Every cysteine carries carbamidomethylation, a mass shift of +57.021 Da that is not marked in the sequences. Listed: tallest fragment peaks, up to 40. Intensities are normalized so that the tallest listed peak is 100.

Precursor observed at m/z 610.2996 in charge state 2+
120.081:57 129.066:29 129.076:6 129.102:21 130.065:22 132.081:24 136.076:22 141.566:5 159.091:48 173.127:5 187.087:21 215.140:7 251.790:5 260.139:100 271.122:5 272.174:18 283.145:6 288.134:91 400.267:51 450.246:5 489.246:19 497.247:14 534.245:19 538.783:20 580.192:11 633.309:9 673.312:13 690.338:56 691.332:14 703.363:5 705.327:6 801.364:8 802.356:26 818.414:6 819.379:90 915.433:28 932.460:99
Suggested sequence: TWIEGVMRNN, confident
Modified residues: none; Elemental formula: C52H82N16O16S; Monoisotopic mass: 1218.5815 Da; Mass error: +2.5 ppm; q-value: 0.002; Protein: Plasminogen (PLG, P00747); Species: Homo sapiens; Observed mass: 1218.585 Da; Peptide ends: one end was not made by the enzyme; Order not fixed by the main ion series: T1-W2, M7-N10
Peak labels: 159.091 (immonium W); 260.139 (a2); 288.134 (b2); 534.245 (y4); 633.309 (y5); 673.312 (y6-NH3); 690.338 (y6); 801.364 (y7-H2O); 802.356 (y7-NH3); 819.379 (y7); 915.433 (y8-NH3); 932.460 (y8)

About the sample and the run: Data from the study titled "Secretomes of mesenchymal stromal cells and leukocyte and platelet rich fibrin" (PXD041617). The sample was sourced from Homo sapiens. Sample conditions: material: L-PRF conditioned medium; extract: conditioned medium, 3 kDa ultrafiltration. Enzyme: trypsin. Precursors were fragmented using HCD; instrument: LTQ Orbitrap Elite.